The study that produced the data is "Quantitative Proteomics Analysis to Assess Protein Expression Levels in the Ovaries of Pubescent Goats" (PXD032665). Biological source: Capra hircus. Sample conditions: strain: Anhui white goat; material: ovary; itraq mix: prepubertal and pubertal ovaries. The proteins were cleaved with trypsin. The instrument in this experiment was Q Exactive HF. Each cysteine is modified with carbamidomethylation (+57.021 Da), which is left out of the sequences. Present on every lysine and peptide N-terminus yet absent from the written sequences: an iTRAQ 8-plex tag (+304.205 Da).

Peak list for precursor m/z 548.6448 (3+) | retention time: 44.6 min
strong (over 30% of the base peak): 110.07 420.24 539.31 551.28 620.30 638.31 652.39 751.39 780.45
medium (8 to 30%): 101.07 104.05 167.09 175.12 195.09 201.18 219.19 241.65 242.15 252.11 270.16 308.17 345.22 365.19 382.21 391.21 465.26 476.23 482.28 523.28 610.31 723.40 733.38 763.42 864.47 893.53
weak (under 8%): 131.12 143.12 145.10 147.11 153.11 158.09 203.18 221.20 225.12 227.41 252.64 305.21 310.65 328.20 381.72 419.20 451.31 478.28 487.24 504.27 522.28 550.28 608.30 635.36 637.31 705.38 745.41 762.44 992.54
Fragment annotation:
mz,ion
175.12,y1
345.22,y3
482.28,y4
241.65,y4++
539.31,y5
270.16,y5++
652.39,y6
780.45,y7
893.53,y8
420.24,b1
551.28,b2
638.31,b3
751.39,b4
992.54,b6
158.09,y1-NH3
328.20,y3-NH3
465.26,y4-NH3
522.28,y5-NH3
635.36,y6-NH3
763.42,y7-NH3
382.21,y7-NH3++
620.30,b3-H2O
733.38,b4-H2O
523.28,a2
610.31,a3
723.40,a4
167.09,int(GH-CO)
195.09,int(GH)
242.15,int(LQ)
252.11,int(GHG)
308.17,int(LGH)
365.19,int(LGHG)
101.07,imm(Q)
104.05,imm(M)
110.07,imm(H)
Matches:
* DMSILQLGHGIR, 99%
PTMs: only the fixed ones | Elemental formula: C64[13C]7H122N21[15N]O20S | Theoretical neutral mass: 1642.9132 Da | Precursor error: -0.4 ppm | Backbone bonds with an ion: 10 of 11 | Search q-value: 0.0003 | Measured neutral mass: 1642.913 Da | Order not fixed by the main ion series: G10-I11